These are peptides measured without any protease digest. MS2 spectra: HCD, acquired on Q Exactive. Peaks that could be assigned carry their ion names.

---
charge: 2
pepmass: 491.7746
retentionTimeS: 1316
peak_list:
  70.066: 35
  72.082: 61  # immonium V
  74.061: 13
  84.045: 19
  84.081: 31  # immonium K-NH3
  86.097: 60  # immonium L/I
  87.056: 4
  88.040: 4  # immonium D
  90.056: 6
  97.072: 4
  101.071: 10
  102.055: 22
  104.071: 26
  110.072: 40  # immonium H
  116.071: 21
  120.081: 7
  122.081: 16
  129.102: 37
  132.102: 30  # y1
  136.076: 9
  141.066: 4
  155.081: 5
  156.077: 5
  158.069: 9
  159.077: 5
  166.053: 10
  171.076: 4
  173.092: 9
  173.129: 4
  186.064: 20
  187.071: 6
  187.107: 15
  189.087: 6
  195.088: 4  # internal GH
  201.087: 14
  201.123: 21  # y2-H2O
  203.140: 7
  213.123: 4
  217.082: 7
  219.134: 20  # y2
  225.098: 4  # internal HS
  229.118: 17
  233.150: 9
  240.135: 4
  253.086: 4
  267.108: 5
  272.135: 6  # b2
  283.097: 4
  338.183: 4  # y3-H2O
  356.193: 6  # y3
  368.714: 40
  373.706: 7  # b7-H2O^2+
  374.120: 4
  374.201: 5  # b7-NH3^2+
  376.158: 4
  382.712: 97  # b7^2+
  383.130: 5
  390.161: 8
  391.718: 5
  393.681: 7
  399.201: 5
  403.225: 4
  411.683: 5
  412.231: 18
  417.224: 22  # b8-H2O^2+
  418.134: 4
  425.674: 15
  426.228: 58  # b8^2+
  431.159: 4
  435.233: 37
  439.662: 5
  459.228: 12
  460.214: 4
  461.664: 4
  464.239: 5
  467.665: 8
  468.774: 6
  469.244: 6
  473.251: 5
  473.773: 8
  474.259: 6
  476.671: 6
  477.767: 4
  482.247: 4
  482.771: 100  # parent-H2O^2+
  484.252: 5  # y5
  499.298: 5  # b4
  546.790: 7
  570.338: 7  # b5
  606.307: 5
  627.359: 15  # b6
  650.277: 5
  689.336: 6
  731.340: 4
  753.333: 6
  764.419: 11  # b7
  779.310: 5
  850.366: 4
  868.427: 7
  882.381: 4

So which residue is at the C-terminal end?
Leucine or isoleucine, L/I.

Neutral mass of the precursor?
Neutral mass = 2 × (m/z − 1.00728) = 981.535 Da.

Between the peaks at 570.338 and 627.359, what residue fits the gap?
With a residue mass of 57.021, glycine (G) matches the gap of 57.021.

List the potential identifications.
RDKVAGHSL
Chance of being right: 0.99
Probable second peptide in the scan: VEM(ox)HHEAL [z=2] - y2 203.14, b2 229.12, y4 469.24, b5 650.28, y6 753.33, b6 779.31, y7 882.38